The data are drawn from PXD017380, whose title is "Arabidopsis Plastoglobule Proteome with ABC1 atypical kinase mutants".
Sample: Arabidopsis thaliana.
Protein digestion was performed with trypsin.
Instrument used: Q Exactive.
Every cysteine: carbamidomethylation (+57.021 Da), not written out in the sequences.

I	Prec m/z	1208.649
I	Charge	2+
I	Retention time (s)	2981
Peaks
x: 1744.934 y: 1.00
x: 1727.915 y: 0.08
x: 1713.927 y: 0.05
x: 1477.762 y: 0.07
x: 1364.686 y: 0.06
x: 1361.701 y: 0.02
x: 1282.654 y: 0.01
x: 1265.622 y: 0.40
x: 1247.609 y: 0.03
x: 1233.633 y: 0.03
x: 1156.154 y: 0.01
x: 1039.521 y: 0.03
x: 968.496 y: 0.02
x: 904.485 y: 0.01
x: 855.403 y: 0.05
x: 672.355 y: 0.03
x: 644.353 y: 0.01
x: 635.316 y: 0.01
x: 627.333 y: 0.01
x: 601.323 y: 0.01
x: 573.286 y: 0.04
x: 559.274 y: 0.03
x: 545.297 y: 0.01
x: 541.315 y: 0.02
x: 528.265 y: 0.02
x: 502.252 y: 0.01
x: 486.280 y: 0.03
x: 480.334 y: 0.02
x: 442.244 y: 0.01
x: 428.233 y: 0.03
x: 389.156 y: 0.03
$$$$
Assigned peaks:
| m/z | ion |
|---|---|
| 1744.934 | y16 |
| 1265.622 | y11 |
| 1727.915 | y16-NH3 |
| 1477.762 | y13 |
| 1364.686 | y12 |
| 855.403 | y7 |
| 573.286 | b5 |
| 1247.609 | y11-H2O |
| 672.355 | b6 |
| 1039.521 | y9 |
| 968.496 | y8 |
| 502.252 | b4 |
| 635.316 | y5 |
Suggested sequence: WAMLAVPGILVPEALGYGNW(diox)VK (prob. 35%)
Observed mass: 2415.283 Da